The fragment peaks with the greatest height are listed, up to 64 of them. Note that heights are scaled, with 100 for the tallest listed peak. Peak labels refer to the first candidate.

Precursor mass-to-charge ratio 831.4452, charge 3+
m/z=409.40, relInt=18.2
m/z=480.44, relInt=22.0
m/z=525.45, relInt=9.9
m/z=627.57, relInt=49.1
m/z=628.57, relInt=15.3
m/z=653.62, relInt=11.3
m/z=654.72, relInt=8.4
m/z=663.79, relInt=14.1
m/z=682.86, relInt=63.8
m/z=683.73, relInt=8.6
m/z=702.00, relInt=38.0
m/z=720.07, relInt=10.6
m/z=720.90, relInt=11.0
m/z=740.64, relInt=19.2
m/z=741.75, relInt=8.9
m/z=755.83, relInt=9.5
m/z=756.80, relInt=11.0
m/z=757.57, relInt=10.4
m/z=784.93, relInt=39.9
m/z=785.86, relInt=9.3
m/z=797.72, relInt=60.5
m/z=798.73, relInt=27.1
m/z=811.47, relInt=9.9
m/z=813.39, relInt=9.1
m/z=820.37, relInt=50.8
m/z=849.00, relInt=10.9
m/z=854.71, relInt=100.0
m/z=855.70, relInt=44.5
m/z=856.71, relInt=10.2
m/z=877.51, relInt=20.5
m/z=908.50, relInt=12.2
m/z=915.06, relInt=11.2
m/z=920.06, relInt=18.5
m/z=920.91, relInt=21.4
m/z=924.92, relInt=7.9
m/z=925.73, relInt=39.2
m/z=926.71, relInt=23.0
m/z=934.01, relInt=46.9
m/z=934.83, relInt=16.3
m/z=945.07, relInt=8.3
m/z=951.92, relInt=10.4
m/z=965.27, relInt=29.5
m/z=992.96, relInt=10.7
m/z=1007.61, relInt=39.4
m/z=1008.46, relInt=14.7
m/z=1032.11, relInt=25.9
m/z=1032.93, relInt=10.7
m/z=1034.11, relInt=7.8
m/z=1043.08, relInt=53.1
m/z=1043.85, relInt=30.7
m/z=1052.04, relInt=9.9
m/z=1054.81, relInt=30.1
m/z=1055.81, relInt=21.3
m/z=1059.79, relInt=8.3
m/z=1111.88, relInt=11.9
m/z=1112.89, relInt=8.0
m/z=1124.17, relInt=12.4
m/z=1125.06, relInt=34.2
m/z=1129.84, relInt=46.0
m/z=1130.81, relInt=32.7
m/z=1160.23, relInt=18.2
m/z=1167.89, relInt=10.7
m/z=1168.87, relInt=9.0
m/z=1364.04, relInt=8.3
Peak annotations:
m/z 409.40: y3 +YAR
m/z 480.44: y4 +A
m/z 627.57: y5 +F
m/z 740.64: y6 +I
m/z 797.72: y7 +G
m/z 854.71: y8 +G
m/z 925.73: y9 +A
m/z 1054.81: y10 +E
m/z 1167.89: y11 +I
m/z 1364.04: y13 +PV
m/z 682.86: y13^2
m/z 1129.84: b11
m/z 663.79: b13^2 +PV
m/z 720.07: b14^2 +I
m/z 820.37: b16^2 +EA
m/z 1124.17: b22^2
m/z 1111.88: b11-18
m/z 924.92: b19-18^2
m/z 628.57: y5 iso1
m/z 741.75: y6 iso1
m/z 798.73: y7 iso1
m/z 855.70: y8 iso1
m/z 926.71: y9 iso1
m/z 1055.81: y10 iso1
m/z 1112.89: b11-18 iso1
m/z 1130.81: b11 iso1
m/z 1168.87: y11 iso1
Peptide: EYALKPLGDAAPVIEAGGIFAYAR
Certainty: 99%
Mods: none
Formula: C116H178N28O33
Calculated mass: 2491.3111 Da
Bond coverage: 11 of 23
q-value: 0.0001
Protein: 3-isopropylmalate dehydratase (SELMODRAFT_119930, D8SLS4)
Position in protein: 155-178
Order taken from the database: E1-A11, P12-V13, A23-R24

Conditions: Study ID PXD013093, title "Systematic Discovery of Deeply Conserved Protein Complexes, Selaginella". Organism of origin: Selaginella moellendorffii. Sample conditions: run type: fraction series; material: green tissue; extract: native protein extract, size exclusion chromatography; fraction: SEC fraction 26. Digested with trypsin. Instrument for these spectra: Orbitrap Fusion Lumos. Fragment tolerance: 0.5 m/z.